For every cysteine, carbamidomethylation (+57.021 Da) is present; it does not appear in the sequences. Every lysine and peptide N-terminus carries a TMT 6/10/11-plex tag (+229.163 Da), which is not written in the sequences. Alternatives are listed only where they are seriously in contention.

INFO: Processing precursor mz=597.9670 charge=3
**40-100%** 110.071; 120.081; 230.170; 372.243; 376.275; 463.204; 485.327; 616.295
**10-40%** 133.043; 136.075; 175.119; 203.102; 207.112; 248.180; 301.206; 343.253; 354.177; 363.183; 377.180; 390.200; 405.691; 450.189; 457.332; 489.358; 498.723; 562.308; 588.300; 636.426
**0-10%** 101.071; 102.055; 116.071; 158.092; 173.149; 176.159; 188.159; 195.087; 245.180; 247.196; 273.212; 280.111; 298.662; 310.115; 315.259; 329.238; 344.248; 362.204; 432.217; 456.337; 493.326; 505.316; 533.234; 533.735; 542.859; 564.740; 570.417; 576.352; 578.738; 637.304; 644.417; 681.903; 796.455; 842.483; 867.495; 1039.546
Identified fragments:
* 376.275 = y1
* 489.358 = y2
* 245.180 = y2²⁺
* 636.426 = y3
* 796.455 = y4
* 867.495 = y5
* 1039.546 = y7
* 390.200 = b1
* 616.295 = b3
* 377.180 = b4²⁺
* 405.691 = b5²⁺
* 463.204 = b6²⁺
* 498.723 = b7²⁺
* 578.738 = b8²⁺
* 362.204 = a1
* 588.300 = a3
* 195.087 = internal HG
* 310.115 = internal HGD
* 102.055 = imm(E)
* 110.071 = imm(H)
* 120.081 = imm(F)
* 133.043 = imm(C(cam))
* 230.170 = tag ion
Peptide matches: {"CPEHGDACFLK": "99%"}
PTMs: only the fixed ones | Precursor mass error: -3.2 ppm | Explained intensity: 55% | Cleavages seen: 9 of 10 | Species: Mus musculus | Order not shown by the fragments: P2-E3

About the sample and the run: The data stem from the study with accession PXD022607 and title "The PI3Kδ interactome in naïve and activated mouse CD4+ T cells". Species: Mus musculus. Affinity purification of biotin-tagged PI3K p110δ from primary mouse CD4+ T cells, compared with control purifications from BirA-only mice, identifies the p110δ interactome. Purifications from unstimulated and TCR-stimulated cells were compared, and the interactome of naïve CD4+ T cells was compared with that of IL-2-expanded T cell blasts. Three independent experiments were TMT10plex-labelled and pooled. Sample conditions: material: CD4+ T cell blasts; extract: streptavidin affinity purification; mixed: p110δ-AviTag vs control pull-down, unstimulated vs TCR-stimulated. Enzyme used for proteolysis: trypsin. Precursors were fragmented using HCD; instrument: Q Exactive Plus.